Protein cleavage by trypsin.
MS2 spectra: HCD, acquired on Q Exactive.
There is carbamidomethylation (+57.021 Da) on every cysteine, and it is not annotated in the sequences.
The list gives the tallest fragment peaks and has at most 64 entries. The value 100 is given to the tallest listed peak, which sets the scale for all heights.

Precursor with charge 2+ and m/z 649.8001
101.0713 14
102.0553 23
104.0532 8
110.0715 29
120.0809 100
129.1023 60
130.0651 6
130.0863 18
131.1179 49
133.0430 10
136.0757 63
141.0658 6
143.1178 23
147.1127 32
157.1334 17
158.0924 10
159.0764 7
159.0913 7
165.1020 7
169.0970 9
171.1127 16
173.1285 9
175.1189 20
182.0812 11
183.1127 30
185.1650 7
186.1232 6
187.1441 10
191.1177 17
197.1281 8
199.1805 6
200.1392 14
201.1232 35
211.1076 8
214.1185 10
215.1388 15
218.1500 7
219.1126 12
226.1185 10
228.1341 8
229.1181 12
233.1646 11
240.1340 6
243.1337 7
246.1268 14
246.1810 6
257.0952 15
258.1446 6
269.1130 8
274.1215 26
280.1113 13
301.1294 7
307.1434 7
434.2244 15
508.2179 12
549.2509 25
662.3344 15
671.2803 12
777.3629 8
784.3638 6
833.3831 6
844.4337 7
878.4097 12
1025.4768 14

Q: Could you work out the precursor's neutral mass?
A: The value is 1297.586 Da, the product of (m/z − 1.00728) and 2.

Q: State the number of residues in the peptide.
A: Length: 11 residues.

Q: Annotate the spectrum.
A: 147.11: y1 +K, 434.22: y4 +GTE, 549.25: y5 +N(+0.98), 662.33: y6 +I, 777.36: y7 +D, 878.41: y8 +T, 1025.48: y9 +F, 274.12: b2 +LC, 129.10: y1-H2O, 130.09: y1-NH3, 258.14: y2-H2O, 246.13: a2, 102.06: Imm-E, 120.08: Imm-F, 133.04: Imm-C(cam)

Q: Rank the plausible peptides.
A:
* LCFTDIN(+0.98)GTEK, confident

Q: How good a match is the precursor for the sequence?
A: Theoretical m/z 649.8003; mass error -0.3 ppm.

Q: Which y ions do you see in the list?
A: y1, y4, y5, y6, y7, y8 and y9.

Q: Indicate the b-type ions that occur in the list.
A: b2.